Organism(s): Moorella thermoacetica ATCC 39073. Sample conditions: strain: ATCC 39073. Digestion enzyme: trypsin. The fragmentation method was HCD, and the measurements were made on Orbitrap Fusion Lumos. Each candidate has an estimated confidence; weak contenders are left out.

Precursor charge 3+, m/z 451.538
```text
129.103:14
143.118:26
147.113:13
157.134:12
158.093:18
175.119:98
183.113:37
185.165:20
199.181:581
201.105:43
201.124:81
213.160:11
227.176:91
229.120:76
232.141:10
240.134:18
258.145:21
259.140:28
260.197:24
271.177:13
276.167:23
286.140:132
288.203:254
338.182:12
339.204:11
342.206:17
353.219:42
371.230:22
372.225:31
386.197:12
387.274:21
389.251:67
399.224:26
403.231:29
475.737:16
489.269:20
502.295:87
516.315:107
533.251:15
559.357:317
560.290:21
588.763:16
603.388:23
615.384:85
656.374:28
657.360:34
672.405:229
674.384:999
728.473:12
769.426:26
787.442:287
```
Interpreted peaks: no assignments
Peptide call: no peptide assigned